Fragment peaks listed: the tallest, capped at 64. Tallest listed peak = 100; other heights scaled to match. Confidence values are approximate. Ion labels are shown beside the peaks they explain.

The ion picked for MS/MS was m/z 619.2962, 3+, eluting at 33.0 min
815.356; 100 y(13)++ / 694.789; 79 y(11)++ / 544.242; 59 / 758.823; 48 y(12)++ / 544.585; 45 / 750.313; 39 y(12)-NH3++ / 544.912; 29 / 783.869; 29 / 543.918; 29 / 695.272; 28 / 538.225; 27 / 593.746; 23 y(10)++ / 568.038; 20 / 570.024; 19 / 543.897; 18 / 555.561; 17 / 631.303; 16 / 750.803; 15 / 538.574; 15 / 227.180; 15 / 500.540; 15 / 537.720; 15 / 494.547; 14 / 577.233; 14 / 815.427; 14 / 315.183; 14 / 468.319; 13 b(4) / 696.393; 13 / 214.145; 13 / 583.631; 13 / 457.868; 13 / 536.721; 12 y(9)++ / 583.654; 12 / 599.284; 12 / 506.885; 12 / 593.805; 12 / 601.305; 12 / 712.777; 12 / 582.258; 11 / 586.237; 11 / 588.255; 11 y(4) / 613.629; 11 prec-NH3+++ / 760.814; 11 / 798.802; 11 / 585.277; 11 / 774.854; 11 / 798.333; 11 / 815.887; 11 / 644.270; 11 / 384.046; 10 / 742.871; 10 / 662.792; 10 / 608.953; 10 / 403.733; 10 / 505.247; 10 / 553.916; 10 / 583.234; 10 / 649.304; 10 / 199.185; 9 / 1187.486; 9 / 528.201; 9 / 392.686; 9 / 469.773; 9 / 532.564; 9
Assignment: LIIQW[Oxidation]NGPESNHM[Oxidation]ER [low]

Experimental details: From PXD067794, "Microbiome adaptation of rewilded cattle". The specimen is from Bos taurus. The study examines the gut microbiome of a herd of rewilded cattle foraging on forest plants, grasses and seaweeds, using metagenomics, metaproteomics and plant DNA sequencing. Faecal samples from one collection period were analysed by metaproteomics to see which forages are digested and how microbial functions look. Conditions of this sample: material: feces; setting: rewilded free-ranging herd, forest and coastal foraging; extract: microbial cell protein, in-gel tryptic digest. Proteins were proteolysed with trypsin. The instrument used was timsTOF Pro.